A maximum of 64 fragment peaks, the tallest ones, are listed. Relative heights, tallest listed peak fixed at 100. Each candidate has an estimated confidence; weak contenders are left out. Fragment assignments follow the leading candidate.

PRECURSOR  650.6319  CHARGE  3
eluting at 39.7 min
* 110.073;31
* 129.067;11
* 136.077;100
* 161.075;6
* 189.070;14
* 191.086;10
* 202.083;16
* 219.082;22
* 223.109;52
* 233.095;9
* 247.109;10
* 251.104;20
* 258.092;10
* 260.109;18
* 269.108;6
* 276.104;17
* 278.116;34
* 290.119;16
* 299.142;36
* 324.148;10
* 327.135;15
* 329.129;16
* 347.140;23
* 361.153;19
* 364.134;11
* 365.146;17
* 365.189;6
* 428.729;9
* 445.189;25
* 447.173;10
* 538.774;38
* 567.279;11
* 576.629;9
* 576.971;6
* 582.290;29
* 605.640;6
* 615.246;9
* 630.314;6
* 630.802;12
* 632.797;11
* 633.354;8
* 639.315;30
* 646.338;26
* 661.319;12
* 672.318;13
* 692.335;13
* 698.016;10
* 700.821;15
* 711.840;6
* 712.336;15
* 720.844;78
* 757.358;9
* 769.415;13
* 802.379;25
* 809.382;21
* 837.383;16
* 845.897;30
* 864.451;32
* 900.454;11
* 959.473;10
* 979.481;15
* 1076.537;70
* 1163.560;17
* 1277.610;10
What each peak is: y(4) (445.19), y(6) +VQ (672.32), y(7) +H (809.38), y(9) +GL (979.48), y(10) +P (1076.54), y(10)²⁺ (538.77), y(11) +S (1163.56), y(11)²⁺ (582.29), y(12) +N (1277.61), y(12)²⁺ (639.32), y(13)²⁺ +Y (720.84), y(14)²⁺ +Y (802.38), y(15)²⁺ +S (845.90), b(2) +AG (129.07), b(3) +M (260.11), b(4) +S (347.14), y(3)-H2O (290.12), y(12)-H2O²⁺ (630.31), y(12)-NH3²⁺ (630.80), y(13)-H2O²⁺ (711.84), y(13)-NH3²⁺ (712.34), y(15)-NH3²⁺ (837.38), b(4)-H2O (329.13), int GM-CO (161.08), int GM (189.07), int MS-CO (191.09), int NS (202.08), int MS (219.08), int SY-CO (223.11), int SY-H2O (233.10), int SY (251.10), int GMS-H2O (258.09), int HM (269.11), int GMS (276.10), int YN (278.12), int YY-CO (299.14), int YY (327.14), int YNS (365.15), immonium H (110.07), immonium Y (136.08)
Match: AGMSYYNSPGLHVQHMGT
Confidence in the match: very high
Other contenders: none found
Mods: none
Chemical formula: C84H124N24O26S2
Calculated monoisotopic mass: 1948.8560 Da
Mass error: +9.2 ppm
Explained intensity: 77%
Bond coverage: 11 of 17
Protein's organism: Homo sapiens
Neutral mass: 1948.874 Da

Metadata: This one is from Homo sapiens. Tandem mass spectra were obtained by HCD.